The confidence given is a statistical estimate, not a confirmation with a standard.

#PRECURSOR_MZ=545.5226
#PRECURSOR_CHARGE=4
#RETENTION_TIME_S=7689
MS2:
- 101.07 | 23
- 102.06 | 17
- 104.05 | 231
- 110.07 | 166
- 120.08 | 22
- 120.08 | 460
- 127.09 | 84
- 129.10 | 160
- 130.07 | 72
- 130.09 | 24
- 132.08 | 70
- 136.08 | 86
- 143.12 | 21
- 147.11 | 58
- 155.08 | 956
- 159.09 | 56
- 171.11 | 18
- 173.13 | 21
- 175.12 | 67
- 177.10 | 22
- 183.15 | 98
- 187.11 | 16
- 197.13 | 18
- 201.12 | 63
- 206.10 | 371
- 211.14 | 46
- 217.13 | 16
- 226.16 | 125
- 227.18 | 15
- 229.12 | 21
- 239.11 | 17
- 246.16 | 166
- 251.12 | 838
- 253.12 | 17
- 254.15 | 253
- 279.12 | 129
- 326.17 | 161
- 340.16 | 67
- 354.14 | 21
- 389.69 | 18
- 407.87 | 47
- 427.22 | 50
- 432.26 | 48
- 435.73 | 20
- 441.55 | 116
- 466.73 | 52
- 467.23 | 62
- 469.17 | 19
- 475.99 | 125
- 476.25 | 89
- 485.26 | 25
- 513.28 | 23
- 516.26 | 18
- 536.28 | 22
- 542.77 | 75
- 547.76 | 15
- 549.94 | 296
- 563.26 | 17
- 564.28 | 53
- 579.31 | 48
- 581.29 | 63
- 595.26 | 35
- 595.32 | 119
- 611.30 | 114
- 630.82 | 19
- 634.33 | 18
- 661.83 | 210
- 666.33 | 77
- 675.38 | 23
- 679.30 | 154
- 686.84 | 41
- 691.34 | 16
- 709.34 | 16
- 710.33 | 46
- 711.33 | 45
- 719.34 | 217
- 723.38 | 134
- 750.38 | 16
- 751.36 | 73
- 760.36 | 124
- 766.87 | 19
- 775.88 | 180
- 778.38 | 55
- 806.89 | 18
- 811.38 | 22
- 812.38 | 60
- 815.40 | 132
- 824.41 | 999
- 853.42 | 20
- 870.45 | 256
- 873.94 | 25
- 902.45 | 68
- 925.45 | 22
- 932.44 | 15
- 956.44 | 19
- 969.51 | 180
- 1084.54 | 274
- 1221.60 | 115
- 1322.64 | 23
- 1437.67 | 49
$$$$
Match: MFPGVPLDTHDVFQYREK
Match confidence: 99%
Elemental formula: C100H147N25O28S
Monoisotopic mass: 2178.0568 Da
Precursor mass error: +2.1 ppm
Backbone bonds with an ion: 15 of 17
Species: Homo sapiens
Measured neutral mass: 2178.061 Da
Fragment annotation: 147.11 (y(1) +K) | 432.26 (y(3) +RE) | 595.32 (y(4) +Y) | 723.38 (y(5) +Q) | 870.45 (y(6) +F) | 435.73 (y(6)²⁺) | 969.51 (y(7) +V) | 485.26 (y(7)²⁺) | 1084.54 (y(8) +D) | 542.77 (y(8)²⁺) | 1221.60 (y(9) +H) | 611.30 (y(9)²⁺) | 407.87 (y(9)³⁺) | 1322.64 (y(10) +T) | 661.83 (y(10)²⁺) | 441.55 (y(10)³⁺) | 1437.67 (y(11) +D) | 719.34 (y(11)²⁺) | 775.88 (y(12)²⁺ +L) | 824.41 (y(13)²⁺ +P) | 549.94 (y(13)³⁺) | 873.94 (y(14)²⁺ +V) | 902.45 (y(15)²⁺ +G) | 634.33 (y(16)³⁺ +P) | 475.99 (y(16)⁴⁺) | 279.12 (b(2) +MF) | 129.10 (y(1)-H2O) | 130.09 (y(1)-NH3) | 853.42 (y(6)-NH3) | 427.22 (y(6)-NH3²⁺) | 710.33 (y(11)-H2O²⁺) | 766.87 (y(12)-H2O²⁺) | 815.40 (y(13)-H2O²⁺) | 251.12 (a(2)) | 127.09 (int. PG-CO) | 155.08 (int. PG) | 183.15 (int. PL-CO) | 197.13 (int. VP) | 201.12 (int. LD-CO) | 211.14 (int. PL) | 229.12 (int. LD) | 239.11 (int. TH) | 254.15 (int. PGV) | 326.17 (int. PLD) | 354.14 (int. DTH) | 467.23 (int. LDTH) | 469.17 (int. DTHD) | 564.28 (int. PLDTH) | 579.31 (int. PGVPLD) | 679.30 (int. PLDTHD) | 101.07 (immonium Q) | 102.06 (immonium E) | 104.05 (immonium M) | 110.07 (immonium H) | 120.08 (immonium F) | 136.08 (immonium Y) | 476.25 (y(16)⁴⁺ iso1)

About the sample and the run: The sample under study is from Homo sapiens. Sample conditions: material: stimulated saliva; extract: LysC and trypsin digest; method: nano-LC C18 reversed phase, Q Exactive HF, top12 DDA HCD. Proteins were digested with trypsin. Fragmentation method: HCD.